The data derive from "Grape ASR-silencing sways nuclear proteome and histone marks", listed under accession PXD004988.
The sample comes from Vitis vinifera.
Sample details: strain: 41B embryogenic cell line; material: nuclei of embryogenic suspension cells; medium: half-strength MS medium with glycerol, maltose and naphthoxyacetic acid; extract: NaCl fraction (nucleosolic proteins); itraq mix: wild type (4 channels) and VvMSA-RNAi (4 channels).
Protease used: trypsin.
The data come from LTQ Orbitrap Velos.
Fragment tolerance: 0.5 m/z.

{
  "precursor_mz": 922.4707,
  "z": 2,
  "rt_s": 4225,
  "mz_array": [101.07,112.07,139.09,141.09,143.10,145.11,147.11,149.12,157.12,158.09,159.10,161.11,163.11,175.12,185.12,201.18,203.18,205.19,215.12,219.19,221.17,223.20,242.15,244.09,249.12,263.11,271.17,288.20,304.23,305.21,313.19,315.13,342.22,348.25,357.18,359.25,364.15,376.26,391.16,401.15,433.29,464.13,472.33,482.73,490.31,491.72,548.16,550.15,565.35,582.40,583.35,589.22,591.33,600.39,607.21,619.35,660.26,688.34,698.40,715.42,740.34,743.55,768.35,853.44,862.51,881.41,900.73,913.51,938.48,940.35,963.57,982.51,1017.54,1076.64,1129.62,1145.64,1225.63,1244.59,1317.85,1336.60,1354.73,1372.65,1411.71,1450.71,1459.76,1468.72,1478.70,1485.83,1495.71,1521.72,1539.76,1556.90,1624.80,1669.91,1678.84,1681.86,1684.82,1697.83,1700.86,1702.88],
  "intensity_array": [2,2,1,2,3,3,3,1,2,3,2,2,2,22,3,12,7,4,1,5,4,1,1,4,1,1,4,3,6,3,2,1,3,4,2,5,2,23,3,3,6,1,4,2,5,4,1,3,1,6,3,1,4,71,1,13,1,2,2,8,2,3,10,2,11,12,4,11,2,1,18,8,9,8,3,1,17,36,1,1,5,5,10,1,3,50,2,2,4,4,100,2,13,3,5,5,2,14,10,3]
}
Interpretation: [iTRAQ8plex]-AGGEC[Methylthio]LTFDQLALR (99%)
Elemental formula: C72[13C]7H130N21[15N]O24S2
Monoisotopic mass: 1842.9275 Da
Explained intensity: 70%
Bonds covered: 13 of 13
Measured neutral mass: 1842.927 Da
Order not shown by the fragments: none
Fragment annotation: 157.12 is y(1)-H2O; 158.09 is y(1)-NH3; 175.12 is y(1); 271.17 is y(2)-NH3; 288.20 is y(2); 342.22 is y(3)-NH3; 348.25 is a(1); 359.25 is y(3); 376.26 is b(1); 433.29 is b(2); 490.31 is b(3); 582.40 is y(5)-H2O; 591.33 is a(4); 600.39 is y(5); 619.35 is b(4); 698.40 is y(6)-NH3; 715.42 is y(6); 768.35 is b(5); 853.44 is a(6); 862.51 is y(7); 881.41 is b(6); 913.51 is p-H2O(2+); 963.57 is y(8); 982.51 is b(7); 1076.64 is y(9); 1129.62 is b(8); 1225.63 is y(10); 1244.59 is b(9); 1372.65 is b(10); 1411.71 is y(12); 1450.71 is y(13)-H2O; 1468.72 is y(13); 1539.76 is b(12)-NH3; 1669.91 is b(13)